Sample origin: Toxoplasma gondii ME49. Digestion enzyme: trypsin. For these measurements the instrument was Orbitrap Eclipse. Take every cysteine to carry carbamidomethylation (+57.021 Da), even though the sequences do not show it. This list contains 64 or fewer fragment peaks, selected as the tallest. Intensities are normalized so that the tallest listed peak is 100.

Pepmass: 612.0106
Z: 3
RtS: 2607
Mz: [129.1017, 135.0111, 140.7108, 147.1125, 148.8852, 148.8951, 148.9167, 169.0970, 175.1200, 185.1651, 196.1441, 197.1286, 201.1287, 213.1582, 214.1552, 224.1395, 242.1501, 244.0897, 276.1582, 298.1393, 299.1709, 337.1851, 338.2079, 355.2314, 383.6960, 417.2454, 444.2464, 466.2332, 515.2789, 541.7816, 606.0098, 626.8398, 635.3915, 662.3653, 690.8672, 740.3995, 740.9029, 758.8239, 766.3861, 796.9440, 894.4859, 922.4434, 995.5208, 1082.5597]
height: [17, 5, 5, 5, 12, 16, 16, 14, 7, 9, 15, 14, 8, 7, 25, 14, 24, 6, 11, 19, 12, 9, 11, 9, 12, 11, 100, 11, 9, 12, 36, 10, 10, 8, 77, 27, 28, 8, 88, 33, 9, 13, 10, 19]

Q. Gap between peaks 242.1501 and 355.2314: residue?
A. Difference 113.0813, in line with leucine or isoleucine (L/I) (residue mass 113.0841).

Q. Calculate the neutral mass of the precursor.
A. It comes to 1833.010 Da, via (m/z − 1.00728) × 3.

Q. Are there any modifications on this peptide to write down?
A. No.

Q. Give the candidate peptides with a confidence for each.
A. QLLVGAAVSTKPHDIER [99%]

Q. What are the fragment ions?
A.
* 175.1200 = y_1
* 417.2454 = y_3
* 766.3861 = y_6
* 383.6960 = y_6^2+
* 894.4859 = y_7
* 995.5208 = y_8
* 1082.5597 = y_9
* 541.7816 = y_9^2+
* 626.8398 = y_11^2+
* 662.3653 = y_12^2+
* 690.8672 = y_13^2+
* 740.3995 = y_14^2+
* 796.9440 = y_15^2+
* 242.1501 = b_2
* 355.2314 = b_3
* 224.1395 = b_2-H2O
* 338.2079 = b_3-NH3
* 635.3915 = b_7-H2O
* 214.1552 = a_2
* 606.0098 = p-H2O^3+
* 185.1651 = int(LV-CO)
* 213.1582 = int(LV)
* 299.1709 = int(VGAA)
* 740.9029 = y_14^2+ iso1

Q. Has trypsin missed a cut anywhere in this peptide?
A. None were missed.